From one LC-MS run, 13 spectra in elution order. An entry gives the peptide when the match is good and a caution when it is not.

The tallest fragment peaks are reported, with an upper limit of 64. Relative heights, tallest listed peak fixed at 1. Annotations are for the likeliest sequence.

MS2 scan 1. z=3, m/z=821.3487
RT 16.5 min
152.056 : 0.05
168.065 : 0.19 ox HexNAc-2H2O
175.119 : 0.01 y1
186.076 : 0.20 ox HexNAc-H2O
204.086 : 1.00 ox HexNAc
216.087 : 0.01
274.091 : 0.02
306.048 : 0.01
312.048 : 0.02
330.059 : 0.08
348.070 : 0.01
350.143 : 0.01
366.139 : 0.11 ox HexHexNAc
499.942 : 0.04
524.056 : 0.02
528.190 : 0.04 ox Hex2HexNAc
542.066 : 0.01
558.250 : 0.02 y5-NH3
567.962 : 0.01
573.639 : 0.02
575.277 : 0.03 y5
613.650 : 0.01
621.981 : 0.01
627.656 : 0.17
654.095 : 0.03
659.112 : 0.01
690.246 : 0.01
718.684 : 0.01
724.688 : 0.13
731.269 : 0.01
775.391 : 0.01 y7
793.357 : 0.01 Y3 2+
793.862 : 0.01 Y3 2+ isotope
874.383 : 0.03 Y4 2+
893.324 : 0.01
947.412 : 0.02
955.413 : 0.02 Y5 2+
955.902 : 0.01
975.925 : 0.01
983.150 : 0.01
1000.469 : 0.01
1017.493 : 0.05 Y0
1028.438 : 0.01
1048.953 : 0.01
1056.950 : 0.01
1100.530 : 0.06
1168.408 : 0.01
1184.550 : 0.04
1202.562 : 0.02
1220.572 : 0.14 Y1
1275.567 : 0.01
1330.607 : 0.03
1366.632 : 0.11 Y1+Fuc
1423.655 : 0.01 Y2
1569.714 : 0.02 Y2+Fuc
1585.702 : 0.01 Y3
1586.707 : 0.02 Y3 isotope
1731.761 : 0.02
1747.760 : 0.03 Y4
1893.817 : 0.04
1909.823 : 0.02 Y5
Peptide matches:
#1 N(HexNAc4Hex3Fuc1)QSLPSSER	fairly high

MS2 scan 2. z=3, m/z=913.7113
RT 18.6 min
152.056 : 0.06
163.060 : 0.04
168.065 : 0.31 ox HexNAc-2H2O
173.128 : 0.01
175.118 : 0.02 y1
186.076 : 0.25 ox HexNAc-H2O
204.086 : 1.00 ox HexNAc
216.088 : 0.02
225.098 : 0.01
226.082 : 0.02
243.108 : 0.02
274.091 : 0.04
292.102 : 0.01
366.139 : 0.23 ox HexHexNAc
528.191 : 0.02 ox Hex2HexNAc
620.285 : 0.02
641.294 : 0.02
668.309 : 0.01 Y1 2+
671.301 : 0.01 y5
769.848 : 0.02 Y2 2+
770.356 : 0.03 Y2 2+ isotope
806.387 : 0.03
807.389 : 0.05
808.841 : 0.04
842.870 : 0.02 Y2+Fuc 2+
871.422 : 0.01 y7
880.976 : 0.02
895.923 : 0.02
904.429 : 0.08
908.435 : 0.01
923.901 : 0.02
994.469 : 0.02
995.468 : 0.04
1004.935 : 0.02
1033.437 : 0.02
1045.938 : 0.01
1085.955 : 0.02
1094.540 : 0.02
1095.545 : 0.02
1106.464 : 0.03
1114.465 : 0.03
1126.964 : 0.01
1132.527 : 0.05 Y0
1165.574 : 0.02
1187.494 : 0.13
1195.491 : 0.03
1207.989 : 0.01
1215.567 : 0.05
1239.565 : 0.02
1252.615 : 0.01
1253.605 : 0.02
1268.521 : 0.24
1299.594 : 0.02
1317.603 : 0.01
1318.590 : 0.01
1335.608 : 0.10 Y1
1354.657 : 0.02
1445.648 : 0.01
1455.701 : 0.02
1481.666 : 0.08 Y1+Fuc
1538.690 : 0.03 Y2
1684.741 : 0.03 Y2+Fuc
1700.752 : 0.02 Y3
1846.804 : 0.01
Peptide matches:
#1 NFTVAC(cam)QHR with an N-glycan of about 1607 Da, composition not settled	fairly high

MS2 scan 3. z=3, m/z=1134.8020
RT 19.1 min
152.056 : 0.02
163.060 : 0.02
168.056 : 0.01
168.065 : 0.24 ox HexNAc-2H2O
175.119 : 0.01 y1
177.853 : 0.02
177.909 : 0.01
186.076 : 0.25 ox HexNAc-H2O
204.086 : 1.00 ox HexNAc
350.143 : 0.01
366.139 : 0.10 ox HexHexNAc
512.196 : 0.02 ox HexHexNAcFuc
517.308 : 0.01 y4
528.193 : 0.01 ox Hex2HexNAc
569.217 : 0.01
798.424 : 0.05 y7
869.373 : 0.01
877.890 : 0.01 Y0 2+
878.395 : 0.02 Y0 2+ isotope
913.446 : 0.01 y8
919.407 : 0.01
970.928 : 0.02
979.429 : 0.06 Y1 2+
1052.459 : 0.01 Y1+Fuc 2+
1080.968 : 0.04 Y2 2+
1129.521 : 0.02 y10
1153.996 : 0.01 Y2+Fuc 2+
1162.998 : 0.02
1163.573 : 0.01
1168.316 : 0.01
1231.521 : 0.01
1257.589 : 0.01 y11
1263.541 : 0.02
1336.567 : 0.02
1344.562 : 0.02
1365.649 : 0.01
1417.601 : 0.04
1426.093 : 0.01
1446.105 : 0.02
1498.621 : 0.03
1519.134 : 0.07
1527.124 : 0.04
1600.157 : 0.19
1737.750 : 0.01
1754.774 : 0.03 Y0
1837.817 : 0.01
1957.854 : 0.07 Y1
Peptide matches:
#1 GYYN(HexNAc5Hex3Fuc1)QSEDGSHTLQR	fairly high

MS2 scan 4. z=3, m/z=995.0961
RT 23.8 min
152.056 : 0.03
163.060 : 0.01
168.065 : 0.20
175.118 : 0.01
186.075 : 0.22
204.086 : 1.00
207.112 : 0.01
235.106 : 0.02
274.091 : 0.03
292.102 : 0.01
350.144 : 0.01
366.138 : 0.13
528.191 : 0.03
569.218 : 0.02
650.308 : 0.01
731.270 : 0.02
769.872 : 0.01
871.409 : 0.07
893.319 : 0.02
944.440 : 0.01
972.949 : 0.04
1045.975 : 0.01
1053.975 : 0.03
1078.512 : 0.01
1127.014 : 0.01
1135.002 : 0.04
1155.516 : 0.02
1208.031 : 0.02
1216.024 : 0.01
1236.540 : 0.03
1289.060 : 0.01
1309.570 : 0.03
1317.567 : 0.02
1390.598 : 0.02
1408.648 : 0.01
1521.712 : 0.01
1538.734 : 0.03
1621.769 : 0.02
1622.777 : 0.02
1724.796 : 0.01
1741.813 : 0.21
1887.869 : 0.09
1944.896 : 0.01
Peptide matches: not identified

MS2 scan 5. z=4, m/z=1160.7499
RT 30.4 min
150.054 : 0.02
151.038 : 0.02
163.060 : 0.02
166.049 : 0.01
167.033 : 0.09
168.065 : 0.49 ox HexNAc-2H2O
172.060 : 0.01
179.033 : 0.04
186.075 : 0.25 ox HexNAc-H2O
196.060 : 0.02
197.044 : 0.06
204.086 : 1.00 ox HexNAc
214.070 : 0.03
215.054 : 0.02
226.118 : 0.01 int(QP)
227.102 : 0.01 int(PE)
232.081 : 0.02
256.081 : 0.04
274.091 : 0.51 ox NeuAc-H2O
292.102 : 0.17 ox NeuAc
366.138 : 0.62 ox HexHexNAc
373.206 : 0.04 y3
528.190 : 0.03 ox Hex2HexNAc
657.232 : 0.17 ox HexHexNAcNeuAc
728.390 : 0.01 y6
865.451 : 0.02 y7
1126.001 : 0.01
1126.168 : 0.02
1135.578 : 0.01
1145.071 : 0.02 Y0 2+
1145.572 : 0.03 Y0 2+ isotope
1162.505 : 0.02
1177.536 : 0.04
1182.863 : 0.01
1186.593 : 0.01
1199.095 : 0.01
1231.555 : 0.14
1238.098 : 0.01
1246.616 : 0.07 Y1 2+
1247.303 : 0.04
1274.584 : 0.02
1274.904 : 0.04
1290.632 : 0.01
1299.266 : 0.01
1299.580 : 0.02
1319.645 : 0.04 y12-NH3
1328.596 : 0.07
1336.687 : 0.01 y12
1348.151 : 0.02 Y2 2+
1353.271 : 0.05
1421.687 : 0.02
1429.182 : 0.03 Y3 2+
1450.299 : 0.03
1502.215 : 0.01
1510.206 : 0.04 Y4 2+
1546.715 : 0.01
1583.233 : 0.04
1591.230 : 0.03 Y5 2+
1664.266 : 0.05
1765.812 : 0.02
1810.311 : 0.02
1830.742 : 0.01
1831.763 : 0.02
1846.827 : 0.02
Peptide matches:
#1 IFDKN(HexNAc4Hex5Fuc1NeuAc2)STFGSVEVHNLQPEK	fairly high

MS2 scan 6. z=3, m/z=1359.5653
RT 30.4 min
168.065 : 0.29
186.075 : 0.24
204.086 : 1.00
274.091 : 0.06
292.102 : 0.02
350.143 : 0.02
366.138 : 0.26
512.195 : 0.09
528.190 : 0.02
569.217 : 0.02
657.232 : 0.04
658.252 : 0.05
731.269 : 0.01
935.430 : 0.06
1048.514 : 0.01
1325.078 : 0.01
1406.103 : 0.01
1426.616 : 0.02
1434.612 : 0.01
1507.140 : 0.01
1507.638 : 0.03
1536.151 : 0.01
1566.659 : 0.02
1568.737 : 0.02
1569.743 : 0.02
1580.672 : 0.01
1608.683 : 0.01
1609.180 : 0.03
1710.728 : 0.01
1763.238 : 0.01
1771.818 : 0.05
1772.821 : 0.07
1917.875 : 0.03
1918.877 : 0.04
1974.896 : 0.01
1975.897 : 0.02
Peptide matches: none found

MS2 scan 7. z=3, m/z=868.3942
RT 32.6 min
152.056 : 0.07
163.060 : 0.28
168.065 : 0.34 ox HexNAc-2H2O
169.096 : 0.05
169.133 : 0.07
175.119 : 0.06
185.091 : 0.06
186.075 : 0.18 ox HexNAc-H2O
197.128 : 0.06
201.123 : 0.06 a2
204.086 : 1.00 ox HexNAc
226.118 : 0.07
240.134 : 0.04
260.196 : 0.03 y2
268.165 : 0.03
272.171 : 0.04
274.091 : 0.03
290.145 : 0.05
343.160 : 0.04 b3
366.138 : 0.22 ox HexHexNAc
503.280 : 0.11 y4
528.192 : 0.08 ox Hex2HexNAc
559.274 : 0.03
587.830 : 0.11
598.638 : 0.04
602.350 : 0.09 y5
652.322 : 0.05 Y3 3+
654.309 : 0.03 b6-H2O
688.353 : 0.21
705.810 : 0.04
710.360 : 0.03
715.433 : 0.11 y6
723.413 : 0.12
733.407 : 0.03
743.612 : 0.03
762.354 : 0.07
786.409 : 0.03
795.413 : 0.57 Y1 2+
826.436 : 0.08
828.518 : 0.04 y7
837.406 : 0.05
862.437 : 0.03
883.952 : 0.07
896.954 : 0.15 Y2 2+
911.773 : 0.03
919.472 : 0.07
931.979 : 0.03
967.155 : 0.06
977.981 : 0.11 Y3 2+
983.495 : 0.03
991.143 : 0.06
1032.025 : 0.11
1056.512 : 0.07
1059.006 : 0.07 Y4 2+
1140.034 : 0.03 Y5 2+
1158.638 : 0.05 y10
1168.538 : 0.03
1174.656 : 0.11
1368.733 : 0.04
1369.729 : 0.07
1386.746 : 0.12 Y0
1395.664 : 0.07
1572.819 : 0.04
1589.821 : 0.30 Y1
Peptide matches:
#1 EVN(HexNAc2Hex5)DTLLVNELK	fairly high

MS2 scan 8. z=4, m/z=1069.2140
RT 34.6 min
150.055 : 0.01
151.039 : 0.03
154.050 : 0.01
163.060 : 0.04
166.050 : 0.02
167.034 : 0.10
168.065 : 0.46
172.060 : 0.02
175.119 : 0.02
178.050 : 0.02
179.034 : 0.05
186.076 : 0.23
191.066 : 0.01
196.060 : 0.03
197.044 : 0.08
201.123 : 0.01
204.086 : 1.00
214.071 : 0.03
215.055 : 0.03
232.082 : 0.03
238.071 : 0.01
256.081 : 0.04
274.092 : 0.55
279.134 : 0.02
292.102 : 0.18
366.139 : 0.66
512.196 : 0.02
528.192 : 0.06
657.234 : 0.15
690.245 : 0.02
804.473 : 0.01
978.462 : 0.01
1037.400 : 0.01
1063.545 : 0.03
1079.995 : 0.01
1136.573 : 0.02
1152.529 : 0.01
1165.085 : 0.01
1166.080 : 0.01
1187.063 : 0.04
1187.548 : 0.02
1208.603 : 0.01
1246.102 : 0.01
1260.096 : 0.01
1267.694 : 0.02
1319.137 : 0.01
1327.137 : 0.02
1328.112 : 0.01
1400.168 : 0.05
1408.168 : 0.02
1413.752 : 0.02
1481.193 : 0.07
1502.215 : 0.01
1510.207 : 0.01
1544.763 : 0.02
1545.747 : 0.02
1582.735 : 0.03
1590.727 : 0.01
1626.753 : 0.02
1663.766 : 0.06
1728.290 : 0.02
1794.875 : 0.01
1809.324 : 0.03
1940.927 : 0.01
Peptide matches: unassigned

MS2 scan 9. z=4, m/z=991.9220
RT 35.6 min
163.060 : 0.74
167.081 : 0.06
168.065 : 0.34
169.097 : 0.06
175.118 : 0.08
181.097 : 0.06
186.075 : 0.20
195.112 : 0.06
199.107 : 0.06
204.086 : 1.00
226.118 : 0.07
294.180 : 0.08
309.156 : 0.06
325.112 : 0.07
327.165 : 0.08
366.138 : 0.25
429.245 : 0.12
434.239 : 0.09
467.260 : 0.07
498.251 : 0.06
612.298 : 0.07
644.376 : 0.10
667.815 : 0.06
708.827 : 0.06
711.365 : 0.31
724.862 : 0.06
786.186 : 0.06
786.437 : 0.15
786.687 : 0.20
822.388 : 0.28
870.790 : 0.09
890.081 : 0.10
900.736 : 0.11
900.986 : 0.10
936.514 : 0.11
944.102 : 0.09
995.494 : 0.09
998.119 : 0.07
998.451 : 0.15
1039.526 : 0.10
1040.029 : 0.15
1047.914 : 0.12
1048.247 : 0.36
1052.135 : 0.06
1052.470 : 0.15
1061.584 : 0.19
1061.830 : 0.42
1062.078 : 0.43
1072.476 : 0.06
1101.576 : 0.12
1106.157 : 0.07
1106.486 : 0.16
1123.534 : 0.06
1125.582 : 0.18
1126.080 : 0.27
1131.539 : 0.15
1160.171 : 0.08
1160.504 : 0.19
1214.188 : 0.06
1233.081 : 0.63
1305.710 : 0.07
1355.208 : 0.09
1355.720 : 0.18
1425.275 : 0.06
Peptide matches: no confident match

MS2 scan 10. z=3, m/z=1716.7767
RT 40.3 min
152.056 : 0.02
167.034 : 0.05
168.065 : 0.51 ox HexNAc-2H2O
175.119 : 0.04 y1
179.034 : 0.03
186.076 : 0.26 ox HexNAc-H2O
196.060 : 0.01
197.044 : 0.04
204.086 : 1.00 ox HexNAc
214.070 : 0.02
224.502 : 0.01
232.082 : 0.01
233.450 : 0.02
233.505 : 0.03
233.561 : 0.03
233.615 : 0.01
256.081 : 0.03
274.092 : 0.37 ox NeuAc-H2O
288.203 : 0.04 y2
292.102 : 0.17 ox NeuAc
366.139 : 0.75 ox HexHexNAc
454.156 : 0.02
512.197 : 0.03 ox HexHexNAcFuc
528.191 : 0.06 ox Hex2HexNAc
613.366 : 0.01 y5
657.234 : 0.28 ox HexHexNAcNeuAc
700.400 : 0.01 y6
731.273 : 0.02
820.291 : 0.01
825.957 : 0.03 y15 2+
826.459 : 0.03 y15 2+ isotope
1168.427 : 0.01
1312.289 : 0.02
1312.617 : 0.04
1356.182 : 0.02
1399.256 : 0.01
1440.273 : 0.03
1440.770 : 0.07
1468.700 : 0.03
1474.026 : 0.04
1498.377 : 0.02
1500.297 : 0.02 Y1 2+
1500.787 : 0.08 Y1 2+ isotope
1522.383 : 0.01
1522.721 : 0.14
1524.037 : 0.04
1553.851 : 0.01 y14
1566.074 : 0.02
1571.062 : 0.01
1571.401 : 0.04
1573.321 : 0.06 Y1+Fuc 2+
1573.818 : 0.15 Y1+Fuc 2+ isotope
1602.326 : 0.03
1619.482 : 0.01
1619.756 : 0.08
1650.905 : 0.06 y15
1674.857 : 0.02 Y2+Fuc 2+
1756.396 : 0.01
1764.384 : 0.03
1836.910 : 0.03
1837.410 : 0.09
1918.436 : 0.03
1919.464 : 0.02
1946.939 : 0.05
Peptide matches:
#1 RSN(HexNAc4Hex5Fuc1NeuAc2)YTPITNVPPEVTVLTNSPVELR as its M+1 isotope	fairly high

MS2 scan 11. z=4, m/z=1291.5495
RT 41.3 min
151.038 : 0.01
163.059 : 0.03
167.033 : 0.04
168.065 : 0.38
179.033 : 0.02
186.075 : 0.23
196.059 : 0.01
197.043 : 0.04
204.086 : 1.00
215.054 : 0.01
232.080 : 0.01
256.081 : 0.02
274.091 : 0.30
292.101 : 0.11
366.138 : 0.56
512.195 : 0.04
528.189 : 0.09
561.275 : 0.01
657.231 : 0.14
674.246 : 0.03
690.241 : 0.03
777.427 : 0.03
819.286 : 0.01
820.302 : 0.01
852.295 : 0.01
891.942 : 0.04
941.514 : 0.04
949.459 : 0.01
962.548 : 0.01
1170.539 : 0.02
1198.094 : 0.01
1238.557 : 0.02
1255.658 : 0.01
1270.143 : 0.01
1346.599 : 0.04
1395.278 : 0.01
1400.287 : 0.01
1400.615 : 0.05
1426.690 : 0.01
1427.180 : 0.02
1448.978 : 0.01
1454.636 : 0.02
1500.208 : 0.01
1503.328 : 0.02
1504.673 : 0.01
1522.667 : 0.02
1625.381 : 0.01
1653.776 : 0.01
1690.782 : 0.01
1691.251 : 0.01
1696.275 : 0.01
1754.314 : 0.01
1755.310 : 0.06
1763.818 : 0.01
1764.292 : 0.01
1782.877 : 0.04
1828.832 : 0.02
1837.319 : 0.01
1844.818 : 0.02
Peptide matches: not identified

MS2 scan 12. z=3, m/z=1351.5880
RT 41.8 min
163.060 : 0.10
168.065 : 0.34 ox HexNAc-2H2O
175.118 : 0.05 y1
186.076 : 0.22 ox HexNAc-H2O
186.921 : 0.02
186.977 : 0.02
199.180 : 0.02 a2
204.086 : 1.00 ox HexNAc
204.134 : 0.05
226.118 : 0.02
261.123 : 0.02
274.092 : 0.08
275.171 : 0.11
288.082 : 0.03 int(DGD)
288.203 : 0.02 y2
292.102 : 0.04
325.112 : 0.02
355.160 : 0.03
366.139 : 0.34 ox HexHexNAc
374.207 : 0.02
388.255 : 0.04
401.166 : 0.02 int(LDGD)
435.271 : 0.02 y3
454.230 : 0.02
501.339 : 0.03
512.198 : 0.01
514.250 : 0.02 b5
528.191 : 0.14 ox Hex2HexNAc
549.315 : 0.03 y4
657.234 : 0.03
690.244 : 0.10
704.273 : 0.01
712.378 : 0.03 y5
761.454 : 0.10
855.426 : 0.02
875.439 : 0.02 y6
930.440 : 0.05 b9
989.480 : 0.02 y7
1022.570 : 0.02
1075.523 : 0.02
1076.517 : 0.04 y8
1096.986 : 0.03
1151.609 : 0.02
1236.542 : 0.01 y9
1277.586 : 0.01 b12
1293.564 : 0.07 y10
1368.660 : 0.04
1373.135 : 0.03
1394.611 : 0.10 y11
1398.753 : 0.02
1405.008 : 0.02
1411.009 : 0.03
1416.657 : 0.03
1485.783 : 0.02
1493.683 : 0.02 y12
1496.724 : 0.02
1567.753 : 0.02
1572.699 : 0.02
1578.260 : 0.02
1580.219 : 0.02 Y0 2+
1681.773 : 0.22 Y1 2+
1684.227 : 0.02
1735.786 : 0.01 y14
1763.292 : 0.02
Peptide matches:
#1 LLDGDLTSDPSYFQNVTGC(cam)SNYYNFLR with an N-glycan of about 892 Da, composition not settled, taking the precursor as the M+1 isotope peak	fairly high

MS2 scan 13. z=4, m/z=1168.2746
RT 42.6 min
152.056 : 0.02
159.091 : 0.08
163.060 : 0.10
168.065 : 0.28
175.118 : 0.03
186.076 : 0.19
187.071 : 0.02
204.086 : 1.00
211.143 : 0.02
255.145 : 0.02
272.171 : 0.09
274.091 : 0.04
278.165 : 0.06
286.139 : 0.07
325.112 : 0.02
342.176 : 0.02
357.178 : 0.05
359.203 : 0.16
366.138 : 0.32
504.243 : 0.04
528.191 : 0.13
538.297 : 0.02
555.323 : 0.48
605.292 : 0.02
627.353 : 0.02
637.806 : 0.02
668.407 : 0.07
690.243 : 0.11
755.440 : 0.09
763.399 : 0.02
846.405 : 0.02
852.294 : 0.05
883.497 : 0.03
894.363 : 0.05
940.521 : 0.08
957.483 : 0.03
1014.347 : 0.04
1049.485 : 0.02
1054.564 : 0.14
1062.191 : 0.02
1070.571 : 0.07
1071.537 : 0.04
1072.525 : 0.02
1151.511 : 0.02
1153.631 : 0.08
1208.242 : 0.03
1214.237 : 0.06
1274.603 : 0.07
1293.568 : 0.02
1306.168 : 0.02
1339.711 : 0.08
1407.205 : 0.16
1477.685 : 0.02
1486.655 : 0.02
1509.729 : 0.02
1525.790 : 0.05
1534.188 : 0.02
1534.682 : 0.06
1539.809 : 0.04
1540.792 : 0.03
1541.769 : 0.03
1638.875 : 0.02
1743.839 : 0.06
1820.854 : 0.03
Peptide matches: unassigned

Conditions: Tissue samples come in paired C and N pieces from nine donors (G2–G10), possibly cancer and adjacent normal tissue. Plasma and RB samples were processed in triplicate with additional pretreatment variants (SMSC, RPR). Digested with trypsin. Fragmentation method: HCD.